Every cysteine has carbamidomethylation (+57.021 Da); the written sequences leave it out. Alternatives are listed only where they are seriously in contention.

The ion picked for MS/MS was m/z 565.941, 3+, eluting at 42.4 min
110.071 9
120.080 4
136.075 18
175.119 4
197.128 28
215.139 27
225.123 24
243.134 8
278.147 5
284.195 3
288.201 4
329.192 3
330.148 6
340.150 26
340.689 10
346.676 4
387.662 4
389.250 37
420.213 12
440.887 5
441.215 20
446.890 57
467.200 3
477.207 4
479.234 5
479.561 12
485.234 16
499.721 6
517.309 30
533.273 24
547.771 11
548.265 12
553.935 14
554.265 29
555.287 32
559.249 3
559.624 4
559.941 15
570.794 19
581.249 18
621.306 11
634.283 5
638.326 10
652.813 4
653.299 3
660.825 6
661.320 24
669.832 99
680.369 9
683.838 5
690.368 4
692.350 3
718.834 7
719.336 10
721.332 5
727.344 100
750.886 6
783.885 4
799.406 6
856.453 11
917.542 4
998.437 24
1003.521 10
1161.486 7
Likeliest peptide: EIDPFHYNYQTLR (prob. 99%)
Formula: C78H110N20O23
Bond coverage: 10 of 12
Order taken from the database: H6-N8
Interpreted peaks:
110.071 9 imm. H
120.080 4 imm. F
136.075 18 imm. Y
175.119 4 y1
197.128 28 none
215.139 27 a2
225.123 24 b2-H2O
243.134 8 b2
278.147 5 none
284.195 3 none
288.201 4 y2
329.192 3 none
330.148 6 none
340.150 26 b3-H2O
340.689 10 y5 2+
346.676 4 none
387.662 4 none
389.250 37 y3
420.213 12 none
440.887 5 none
441.215 20 none
446.890 57 y10 3+
467.200 3 none
477.207 4 none
479.234 5 none
479.561 12 none
485.234 16 y11 3+
499.721 6 b8-H2O 2+
517.309 30 y4
533.273 24 none
547.771 11 y8 2+
548.265 12 none
553.935 14 none
554.265 29 none
555.287 32 none
559.249 3 none
559.624 4 none
559.941 15 parent-H2O 3+
570.794 19 none
581.249 18 b9-H2O 2+
621.306 11 y9 2+
634.283 5 none
638.326 10 none
652.813 4 none
653.299 3 none
660.825 6 y10-H2O 2+
661.320 24 y10-NH3 2+
669.832 99 y10 2+
680.369 9 y5
683.838 5 none
690.368 4 none
692.350 3 none
718.834 7 y11-NH3 2+
719.336 10 y11-NH3 2+ iso1
721.332 5 b6-H2O
727.344 100 y11 2+
750.886 6 none
783.885 4 y12 2+
799.406 6 none
856.453 11 none
917.542 4 none
998.437 24 b8-H2O
1003.521 10 none
1161.486 7 b9-H2O

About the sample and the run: The sample: run type: standard. Peptide fragmentation: HCD. Sample: chemically synthesised peptides.